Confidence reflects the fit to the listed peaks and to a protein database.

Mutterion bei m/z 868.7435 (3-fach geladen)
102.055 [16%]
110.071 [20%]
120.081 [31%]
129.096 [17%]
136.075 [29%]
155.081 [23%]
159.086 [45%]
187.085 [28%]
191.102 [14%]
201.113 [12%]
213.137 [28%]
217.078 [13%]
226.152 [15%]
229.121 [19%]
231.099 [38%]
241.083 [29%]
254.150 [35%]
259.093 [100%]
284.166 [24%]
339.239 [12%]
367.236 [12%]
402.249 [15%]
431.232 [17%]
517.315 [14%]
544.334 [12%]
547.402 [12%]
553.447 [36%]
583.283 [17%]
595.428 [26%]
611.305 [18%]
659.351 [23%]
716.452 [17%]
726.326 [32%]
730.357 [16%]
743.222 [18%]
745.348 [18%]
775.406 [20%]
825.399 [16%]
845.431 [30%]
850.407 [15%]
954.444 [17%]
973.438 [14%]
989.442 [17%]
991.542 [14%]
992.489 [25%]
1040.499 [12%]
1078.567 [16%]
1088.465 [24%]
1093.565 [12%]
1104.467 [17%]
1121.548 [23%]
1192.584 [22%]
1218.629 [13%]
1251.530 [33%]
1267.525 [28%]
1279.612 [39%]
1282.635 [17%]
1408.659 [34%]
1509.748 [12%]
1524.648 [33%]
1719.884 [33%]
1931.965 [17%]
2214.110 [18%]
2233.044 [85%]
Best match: EEIPGVIEDDVESAEFWDLFHK (99%)
Formula: C119H170N26O40; Monoisotopic mass: 2603.2068 Da; Mass error: +0.7 ppm; Share of listed intensity explained: 43%; Bonds covered: 12 of 21; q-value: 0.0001
Matched peaks:
259.093,b2
2233.044,y19
1279.612,y10
231.099,a2
254.150,internal-PGV
1408.659,y11
120.081,imm F
845.431,y6
241.083,b2-H2O
992.489,y7
284.166,y2
659.351,y5
1121.548,y8
1192.584,y9
110.071,imm H
611.305,internal-PGVIED
745.348,y12-H2O++
431.232,y3
102.055,a1
544.334,y4
367.236,internal-IPGV

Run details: The digest was prepared with trypsin.